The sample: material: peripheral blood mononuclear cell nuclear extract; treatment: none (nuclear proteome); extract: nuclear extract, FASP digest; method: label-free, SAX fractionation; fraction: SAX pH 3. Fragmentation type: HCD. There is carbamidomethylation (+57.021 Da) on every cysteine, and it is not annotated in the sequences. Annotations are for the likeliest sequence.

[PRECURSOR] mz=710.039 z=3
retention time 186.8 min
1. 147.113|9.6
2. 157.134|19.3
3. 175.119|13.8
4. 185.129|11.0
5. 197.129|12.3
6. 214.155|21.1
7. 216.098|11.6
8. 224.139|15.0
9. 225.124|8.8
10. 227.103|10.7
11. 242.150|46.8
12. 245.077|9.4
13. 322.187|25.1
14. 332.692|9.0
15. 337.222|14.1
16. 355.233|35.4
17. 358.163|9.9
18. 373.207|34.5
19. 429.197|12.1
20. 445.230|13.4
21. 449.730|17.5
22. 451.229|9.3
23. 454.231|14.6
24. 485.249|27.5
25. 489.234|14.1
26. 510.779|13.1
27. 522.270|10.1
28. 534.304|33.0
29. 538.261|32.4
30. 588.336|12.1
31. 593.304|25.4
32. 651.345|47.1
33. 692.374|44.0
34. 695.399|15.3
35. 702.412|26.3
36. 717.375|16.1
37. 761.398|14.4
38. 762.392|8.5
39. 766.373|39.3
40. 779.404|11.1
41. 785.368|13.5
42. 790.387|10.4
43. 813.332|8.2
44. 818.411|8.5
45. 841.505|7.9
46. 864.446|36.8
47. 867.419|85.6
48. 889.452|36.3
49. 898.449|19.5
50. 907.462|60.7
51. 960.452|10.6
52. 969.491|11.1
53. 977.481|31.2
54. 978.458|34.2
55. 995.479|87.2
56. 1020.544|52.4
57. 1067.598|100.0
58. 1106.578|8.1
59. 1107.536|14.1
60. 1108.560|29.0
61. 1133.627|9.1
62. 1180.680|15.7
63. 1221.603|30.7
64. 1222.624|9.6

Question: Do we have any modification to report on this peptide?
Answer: No.

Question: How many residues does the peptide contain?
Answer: Residues: 19.

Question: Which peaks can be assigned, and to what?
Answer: {"175.12": "y1", "322.19": "y2", "451.23": "y3", "538.26": "y4", "651.35": "y5", "766.37": "y6", "867.42": "y7", "995.48": "y8", "1108.56": "y9", "185.13": "b2", "522.27": "b5", "593.30": "b6", "692.37": "b7", "779.40": "b8", "907.46": "b9", "454.23": "b9^2", "1020.54": "b10", "510.78": "b10^2", "1133.63": "b11", "978.46": "y8-17", "489.23": "y8-18^2", "761.40": "b8-18", "889.45": "b9-18", "445.23": "b9-18^2", "157.13": "a2", "214.16": "internal-QL-28", "216.10": "internal-SQ", "242.15": "internal-QL", "355.23": "internal-QLL"}

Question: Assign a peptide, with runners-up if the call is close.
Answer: ALAHEAVSQLLQTDLSEFR
Confidence: very high, 99%

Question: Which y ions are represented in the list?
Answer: y1, y2, y3, y4, y5, y6, y7, y8 and y9.

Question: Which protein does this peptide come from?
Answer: Protein phosphatase 1F (PPM1F, P49593), residues 78 to 96.

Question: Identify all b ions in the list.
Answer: b2, b5, b6, b7, b8, b9, b10 and b11.

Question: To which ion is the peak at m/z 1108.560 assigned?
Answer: The annotation at m/z 1108.560 is y9, which stands for the last 9 residues (LQTDLSEFR), charge 1+.